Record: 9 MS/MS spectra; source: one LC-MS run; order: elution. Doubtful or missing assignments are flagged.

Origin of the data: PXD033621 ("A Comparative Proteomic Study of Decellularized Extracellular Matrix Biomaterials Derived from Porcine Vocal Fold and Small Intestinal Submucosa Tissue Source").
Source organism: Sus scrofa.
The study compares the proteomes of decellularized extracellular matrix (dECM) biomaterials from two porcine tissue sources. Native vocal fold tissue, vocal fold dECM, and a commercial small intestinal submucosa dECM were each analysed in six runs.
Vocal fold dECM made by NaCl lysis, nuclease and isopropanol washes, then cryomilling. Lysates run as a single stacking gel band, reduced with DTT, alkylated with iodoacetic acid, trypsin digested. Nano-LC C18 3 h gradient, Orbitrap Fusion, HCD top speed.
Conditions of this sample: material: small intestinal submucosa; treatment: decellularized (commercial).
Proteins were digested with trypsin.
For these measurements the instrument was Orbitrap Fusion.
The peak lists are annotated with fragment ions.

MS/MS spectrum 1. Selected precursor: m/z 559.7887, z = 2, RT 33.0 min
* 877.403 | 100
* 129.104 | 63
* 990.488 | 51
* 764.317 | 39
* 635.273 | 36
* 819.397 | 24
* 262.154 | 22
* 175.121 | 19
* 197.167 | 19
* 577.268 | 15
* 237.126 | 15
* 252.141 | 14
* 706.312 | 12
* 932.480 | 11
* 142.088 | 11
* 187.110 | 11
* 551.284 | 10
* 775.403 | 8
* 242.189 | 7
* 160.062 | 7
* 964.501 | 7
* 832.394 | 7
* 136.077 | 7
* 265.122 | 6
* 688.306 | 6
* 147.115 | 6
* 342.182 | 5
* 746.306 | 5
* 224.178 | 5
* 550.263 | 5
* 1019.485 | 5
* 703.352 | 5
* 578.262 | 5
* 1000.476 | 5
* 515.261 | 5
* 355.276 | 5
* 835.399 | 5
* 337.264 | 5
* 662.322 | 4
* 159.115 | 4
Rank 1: unassigned

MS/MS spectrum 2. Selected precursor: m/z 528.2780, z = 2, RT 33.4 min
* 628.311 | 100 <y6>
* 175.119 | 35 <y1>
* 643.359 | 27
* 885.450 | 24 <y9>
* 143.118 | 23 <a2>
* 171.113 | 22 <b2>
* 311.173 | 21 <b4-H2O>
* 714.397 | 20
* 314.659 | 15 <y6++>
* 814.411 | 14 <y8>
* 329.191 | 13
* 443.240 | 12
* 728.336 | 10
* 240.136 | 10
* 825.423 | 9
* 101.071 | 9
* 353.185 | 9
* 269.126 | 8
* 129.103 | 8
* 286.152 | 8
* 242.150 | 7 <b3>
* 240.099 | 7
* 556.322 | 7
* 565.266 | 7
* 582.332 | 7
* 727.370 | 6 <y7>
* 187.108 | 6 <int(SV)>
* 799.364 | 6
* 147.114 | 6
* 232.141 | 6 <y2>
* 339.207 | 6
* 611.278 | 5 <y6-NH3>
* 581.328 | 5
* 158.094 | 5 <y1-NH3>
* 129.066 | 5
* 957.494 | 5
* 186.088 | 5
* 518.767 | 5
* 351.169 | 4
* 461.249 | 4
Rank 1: AVASVP(ox)GPEGR
Estimated confidence: 65%

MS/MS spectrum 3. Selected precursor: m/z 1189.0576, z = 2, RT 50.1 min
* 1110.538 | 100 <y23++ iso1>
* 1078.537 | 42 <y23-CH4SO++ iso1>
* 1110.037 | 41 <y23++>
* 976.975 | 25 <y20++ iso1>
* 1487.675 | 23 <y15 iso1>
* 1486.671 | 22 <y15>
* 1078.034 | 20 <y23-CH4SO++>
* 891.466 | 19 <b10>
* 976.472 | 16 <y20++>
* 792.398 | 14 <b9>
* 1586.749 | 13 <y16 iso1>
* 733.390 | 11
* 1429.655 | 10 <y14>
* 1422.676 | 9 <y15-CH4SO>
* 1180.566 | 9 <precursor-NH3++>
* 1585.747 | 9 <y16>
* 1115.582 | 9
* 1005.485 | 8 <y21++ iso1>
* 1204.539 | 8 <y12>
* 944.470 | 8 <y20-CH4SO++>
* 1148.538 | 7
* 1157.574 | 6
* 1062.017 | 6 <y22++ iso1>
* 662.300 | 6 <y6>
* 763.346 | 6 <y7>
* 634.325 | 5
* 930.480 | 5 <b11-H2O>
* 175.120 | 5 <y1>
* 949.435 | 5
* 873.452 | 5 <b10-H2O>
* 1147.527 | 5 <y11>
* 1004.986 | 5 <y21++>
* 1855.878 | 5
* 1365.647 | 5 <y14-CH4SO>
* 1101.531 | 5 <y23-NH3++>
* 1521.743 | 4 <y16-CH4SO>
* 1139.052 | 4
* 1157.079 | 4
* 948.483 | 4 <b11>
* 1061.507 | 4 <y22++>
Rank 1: TGPP(ox)GPP(ox)GVVGPQGPTGETGPM(ox)GER
Estimated confidence: 45%
Close rivals: TGPP(ox)GPP(ox)GVVGPQGPTGETGP(ox)MGER (confidence 20%)

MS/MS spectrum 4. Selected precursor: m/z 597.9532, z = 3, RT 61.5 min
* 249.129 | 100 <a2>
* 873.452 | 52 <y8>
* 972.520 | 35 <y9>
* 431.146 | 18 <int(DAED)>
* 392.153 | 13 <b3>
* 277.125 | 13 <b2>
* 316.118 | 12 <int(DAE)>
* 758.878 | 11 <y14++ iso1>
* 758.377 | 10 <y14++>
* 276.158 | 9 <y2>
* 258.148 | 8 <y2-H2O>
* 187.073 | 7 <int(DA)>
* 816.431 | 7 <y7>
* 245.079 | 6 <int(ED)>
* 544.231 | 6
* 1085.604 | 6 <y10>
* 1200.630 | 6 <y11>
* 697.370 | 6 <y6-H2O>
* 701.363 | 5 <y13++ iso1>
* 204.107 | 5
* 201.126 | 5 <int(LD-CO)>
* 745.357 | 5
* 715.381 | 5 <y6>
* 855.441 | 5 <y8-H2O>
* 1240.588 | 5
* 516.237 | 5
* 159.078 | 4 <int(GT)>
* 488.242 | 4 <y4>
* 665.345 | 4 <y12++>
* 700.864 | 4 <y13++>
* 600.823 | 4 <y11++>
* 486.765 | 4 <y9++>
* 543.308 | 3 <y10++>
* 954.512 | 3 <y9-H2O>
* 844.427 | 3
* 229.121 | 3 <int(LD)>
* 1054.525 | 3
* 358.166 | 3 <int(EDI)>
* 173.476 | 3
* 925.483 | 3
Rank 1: M(diox)LDAEDIVGTARPDEK
Estimated confidence: 85%
Modified residues: dioxidation on M1; Matched intensity: 91%

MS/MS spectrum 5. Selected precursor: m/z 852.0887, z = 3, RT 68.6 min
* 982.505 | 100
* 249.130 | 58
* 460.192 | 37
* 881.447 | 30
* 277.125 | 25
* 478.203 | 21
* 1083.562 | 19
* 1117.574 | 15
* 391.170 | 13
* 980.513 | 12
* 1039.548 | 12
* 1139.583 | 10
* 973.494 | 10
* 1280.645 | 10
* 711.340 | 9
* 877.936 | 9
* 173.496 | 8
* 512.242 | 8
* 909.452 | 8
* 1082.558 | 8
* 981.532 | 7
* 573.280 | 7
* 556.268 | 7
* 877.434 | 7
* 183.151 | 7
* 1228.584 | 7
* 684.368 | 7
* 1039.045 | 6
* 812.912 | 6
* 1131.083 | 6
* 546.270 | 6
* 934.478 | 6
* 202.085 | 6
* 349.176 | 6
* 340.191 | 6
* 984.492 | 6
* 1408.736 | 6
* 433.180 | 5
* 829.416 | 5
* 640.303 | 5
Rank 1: unassigned

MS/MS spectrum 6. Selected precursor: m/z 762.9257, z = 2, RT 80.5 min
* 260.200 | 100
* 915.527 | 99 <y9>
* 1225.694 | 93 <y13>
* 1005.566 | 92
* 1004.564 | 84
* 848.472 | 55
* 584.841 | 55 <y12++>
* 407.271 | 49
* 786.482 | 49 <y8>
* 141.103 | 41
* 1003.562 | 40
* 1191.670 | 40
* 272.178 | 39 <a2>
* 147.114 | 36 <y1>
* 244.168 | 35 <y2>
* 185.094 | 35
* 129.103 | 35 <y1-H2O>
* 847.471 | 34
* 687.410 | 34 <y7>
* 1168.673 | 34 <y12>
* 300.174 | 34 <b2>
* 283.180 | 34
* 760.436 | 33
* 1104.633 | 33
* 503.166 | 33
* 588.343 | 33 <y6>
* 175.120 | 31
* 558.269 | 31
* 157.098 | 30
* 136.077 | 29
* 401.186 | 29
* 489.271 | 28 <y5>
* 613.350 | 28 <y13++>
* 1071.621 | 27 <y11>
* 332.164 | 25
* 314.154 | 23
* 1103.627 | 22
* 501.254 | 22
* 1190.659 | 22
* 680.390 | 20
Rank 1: LWGPGVEVVVSSAPK
Estimated confidence: 99%
Modified residues: none; Matched intensity: 40%

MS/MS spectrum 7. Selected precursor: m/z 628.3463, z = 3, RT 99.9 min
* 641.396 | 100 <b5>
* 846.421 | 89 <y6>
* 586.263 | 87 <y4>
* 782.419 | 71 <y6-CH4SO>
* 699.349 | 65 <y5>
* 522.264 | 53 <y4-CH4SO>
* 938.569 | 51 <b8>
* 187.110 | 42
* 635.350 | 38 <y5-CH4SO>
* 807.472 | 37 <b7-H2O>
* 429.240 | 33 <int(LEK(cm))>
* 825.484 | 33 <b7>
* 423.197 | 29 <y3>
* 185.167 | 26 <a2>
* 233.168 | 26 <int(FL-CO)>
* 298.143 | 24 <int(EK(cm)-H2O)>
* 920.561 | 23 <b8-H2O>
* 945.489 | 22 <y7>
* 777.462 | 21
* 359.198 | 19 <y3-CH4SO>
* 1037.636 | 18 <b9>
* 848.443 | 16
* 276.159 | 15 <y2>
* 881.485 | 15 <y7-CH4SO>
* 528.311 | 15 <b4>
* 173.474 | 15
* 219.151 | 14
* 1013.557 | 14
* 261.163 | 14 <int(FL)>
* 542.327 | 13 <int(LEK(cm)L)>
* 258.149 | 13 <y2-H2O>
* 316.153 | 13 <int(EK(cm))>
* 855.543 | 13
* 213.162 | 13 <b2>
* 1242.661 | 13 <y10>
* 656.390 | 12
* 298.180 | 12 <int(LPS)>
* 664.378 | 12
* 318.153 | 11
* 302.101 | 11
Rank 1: VLEK(cm)LPSLVFLYM(ox)EK
Estimated confidence: 75%

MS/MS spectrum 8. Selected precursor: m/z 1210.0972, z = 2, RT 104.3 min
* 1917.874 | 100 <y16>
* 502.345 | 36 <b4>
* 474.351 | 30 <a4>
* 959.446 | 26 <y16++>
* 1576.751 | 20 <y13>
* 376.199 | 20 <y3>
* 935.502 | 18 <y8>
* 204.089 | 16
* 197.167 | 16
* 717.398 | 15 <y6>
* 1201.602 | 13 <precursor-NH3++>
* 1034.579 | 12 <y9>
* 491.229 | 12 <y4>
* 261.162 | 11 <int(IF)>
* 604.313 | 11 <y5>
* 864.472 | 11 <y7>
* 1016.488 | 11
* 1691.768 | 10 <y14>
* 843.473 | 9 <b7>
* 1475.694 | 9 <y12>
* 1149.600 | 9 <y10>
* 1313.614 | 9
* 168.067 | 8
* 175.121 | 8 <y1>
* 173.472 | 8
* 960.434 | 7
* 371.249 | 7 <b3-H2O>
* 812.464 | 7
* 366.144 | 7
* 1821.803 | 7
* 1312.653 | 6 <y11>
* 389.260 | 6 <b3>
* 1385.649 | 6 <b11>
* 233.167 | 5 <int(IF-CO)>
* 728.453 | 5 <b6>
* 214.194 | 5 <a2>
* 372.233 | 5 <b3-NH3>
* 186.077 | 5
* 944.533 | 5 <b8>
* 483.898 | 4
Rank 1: KIFLPEDTYM(diox)DVAFLLDNSR
Estimated confidence: 90%
Modified residues: dioxidation on M10; Matched intensity: 81%

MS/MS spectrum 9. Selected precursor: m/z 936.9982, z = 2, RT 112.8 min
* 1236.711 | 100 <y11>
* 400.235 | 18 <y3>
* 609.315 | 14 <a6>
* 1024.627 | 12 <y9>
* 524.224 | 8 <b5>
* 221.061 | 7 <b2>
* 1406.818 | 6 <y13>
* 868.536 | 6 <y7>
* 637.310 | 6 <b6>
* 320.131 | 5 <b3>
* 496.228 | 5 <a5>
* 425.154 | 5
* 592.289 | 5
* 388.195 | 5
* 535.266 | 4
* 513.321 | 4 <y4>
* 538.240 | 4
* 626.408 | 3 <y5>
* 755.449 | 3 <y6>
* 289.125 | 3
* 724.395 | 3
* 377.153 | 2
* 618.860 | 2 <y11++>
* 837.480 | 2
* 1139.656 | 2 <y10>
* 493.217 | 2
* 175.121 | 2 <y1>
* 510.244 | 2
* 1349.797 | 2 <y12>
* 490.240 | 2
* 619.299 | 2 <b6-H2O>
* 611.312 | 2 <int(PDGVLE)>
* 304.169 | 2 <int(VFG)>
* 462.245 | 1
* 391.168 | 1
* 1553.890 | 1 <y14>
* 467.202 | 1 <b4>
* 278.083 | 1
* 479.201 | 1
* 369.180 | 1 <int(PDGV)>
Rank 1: GM(diox)VFGIPDGVLELIPQR
Estimated confidence: 90%
Modified residues: dioxidation on M2; Matched intensity: 83%